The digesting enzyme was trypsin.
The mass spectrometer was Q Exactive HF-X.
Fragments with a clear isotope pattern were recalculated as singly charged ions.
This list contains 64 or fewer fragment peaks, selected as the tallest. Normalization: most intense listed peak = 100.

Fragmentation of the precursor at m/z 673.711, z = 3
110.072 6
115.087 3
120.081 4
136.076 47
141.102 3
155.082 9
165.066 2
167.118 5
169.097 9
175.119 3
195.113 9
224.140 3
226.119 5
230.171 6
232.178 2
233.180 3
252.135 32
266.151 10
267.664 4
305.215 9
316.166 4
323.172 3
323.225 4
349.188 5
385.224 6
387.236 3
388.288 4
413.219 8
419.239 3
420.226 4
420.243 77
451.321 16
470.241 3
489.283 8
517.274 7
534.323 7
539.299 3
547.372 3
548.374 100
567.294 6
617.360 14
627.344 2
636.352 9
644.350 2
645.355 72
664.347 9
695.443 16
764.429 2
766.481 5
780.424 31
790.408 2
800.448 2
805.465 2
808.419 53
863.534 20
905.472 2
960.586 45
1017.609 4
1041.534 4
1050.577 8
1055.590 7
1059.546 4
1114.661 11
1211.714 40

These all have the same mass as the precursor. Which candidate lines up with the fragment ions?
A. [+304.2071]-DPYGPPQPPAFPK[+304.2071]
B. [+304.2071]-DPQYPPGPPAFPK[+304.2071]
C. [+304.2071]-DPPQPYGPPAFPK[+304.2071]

Select B ([+304.2071]-DPQYPPGPPAFPK[+304.2071]).

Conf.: confident, 99%
Fragment matches: immonium F 120.081, immonium Y 136.076, PA-CO internal 141.102, PG internal 155.082, PP-CO internal 167.118, PA internal 169.097, PP internal 195.113, PQ internal 226.119, PPG internal 252.135, PPA internal 266.151, cleaved tag 305.215, PAF internal 316.166, GPPA internal 323.172, PPGP internal 349.188, PPAF internal 413.219, PGPPA internal 420.226, b1 420.243, y1 451.321, PPGPPA internal 517.274, y2 548.374, PGPPAF internal 567.294, a3 617.360, b3-H2O 627.344, b3 645.355, y3 695.443, y4 766.481, a4 780.424, b4-H2O 790.408, y12^2 800.448, b4 808.419, y5 863.534, b5 905.472, y6 960.586, y7 1017.609, b7-H2O 1041.534, b7 1059.546, y8 1114.661, y9 1211.714